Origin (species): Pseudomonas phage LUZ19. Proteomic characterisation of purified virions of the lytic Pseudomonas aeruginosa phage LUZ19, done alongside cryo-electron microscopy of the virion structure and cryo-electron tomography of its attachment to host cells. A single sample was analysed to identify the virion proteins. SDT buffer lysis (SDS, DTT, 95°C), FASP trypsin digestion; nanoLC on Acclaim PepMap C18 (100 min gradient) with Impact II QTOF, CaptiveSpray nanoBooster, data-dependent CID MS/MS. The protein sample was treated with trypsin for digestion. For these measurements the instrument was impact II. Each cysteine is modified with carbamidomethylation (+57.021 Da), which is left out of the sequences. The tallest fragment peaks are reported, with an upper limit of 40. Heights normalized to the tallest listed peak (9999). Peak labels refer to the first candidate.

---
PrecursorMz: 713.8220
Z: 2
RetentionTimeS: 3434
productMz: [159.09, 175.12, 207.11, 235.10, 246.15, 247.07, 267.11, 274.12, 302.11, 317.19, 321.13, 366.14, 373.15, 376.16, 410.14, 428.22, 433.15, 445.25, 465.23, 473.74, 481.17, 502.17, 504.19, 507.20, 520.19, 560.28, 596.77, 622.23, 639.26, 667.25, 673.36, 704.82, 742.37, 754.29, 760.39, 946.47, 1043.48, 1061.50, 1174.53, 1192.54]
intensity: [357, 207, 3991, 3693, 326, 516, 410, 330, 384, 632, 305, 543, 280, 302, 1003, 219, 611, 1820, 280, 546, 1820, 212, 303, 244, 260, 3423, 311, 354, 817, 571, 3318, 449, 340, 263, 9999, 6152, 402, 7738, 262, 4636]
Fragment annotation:
y2 +AR 246.15
y3 +A 317.19
y4 +Q 445.25
y5 +D 560.28
y6 +I 673.36
y7 +S 760.39
y8 +W 946.47
y8^2 473.74
y9 +D 1061.50
y10 +M 1192.54
y10^2 596.77
b2 +AY 235.10
b3 +M 366.14
b4 +D 481.17
b5 +W 667.25
b6 +S 754.29
y4-17 428.22
y7-18 742.37
y8-17^2 465.23
y9-18 1043.48
y10-18 1174.53
a2 207.11
a5 639.26
precursor-18^2 704.82
internal DW 302.11
internal YMD 410.14
internal MDW 433.15
internal MDWS 520.19
Peptide call: AYMDWSIDQAAR
Confidence: almost certain, 99%
Elemental formula: C62H91N17O20S; Share of listed intensity explained: 93%; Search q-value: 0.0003; From protein: Internal virion protein (gp36, A9J7C3); Location: 176-187; Organism: Pseudomonas phage